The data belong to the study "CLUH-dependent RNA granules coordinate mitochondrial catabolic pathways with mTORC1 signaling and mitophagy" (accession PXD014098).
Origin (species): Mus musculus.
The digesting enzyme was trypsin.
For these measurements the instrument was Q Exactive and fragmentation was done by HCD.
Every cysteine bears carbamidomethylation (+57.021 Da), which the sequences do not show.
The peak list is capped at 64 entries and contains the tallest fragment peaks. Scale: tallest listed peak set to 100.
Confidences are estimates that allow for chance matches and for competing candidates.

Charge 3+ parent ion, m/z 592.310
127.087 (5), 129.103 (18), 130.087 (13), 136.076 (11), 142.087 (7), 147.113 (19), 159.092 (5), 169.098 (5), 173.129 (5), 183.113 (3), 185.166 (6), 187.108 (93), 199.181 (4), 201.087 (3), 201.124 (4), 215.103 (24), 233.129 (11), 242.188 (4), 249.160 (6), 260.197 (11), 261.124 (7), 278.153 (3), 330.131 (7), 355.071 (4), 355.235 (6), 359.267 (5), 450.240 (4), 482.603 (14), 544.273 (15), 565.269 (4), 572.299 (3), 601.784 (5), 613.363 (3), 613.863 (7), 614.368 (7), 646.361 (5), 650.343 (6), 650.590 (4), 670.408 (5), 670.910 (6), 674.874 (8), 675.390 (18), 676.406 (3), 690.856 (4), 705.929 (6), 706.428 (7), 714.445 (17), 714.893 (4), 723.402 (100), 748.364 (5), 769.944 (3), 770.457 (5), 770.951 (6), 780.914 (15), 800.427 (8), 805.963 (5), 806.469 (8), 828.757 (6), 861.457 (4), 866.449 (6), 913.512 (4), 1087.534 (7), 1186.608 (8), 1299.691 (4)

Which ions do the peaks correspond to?
147.11 is y1 | 260.20 is y2 | 359.27 is y3 | 646.36 is y10 2+ | 674.87 is y11 2+ | 723.40 is y12 2+ | 482.60 is y12 3+ | 780.91 is y13 2+ | 215.10 is b2 | 330.13 is b3 | 129.10 is y1-H2O | 130.09 is y1-NH3 | 242.19 is y2-H2O | 714.89 is y12-NH3 2+ | 187.11 is a2

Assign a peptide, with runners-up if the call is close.
DVDPGFRQQLMEVLK
ID confidence: 99%
Competing matches: none close